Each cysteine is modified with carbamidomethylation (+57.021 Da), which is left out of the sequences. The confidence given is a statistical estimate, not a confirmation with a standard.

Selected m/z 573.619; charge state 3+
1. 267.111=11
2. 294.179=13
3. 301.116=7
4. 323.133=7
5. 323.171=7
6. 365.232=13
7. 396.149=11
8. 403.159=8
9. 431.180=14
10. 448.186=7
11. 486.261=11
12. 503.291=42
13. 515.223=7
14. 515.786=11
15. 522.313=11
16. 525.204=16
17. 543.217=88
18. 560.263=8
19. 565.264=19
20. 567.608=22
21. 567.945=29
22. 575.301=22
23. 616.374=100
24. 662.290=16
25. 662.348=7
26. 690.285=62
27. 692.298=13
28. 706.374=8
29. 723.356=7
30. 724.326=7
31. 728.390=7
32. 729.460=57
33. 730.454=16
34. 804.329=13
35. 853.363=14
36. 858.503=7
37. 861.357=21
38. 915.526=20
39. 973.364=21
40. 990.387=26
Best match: HEEFFNGEILNNKK - high
Formula: C77H115N21O24
Matched intensity: 76%
Peak assignments: 503.291 -> y4, 616.374 -> y5, 729.460 -> y6, 365.232 -> y6++, 858.503 -> y7, 915.526 -> y8, 662.348 -> y11++, 267.111 -> b2, 396.149 -> b3, 543.217 -> b4, 690.285 -> b5, 804.329 -> b6, 861.357 -> b7, 431.180 -> b7++, 990.387 -> b8, 486.261 -> y4-NH3, 525.204 -> b4-H2O, 973.364 -> b8-NH3, 515.223 -> a4, 662.290 -> a5, 567.608 -> p-H2O+++, 567.945 -> p-NH3+++

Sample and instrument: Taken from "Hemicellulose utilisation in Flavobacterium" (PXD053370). The analysed material came from Flavobacterium sp. F52. Recorded for this sample: strain: DSM2064 (UW101); material: whole cells; medium: minimal A medium with xyloglucan. Protein digestion was performed with trypsin. The mass spectrometer was Orbitrap Fusion.